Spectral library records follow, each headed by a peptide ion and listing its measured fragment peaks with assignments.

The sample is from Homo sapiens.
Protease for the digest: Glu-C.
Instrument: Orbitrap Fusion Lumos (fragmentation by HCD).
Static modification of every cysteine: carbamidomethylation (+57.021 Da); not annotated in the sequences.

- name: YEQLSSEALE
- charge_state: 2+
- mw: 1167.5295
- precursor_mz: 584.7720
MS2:
84.045, 12 = imm. E-H2O; 86.097, 65 = imm. L/I
101.071, 9 = imm. Q; 102.055, 18 = imm. E
129.102, 28; 130.050, 26 = y1-H2O
136.076, 15 = imm. Y; 148.061, 100 = y1
155.118, 7; 157.134, 8
178.255, 16; 185.129, 9
200.140, 75; 228.134, 43
258.109, 7; 261.145, 38 = y2
265.119, 9 = a2; 288.120, 10 = internal SEA
293.114, 14 = b2; 299.172, 30
375.152, 9 = internal SSEA; 421.172, 31 = b3
488.237, 8; 534.256, 12 = b4
621.289, 10 = b5; 697.371, 19
698.375, 25; 767.404, 8
768.408, 24; 769.411, 45
819.352, 13 = b7-H2O; 837.363, 14 = b7
867.477, 12; 868.479, 24
869.481, 33; 890.390, 11 = b8-H2O
908.400, 18 = b8; 938.513, 17
939.516, 46; 940.518, 86
$$$$
Confidence: 99%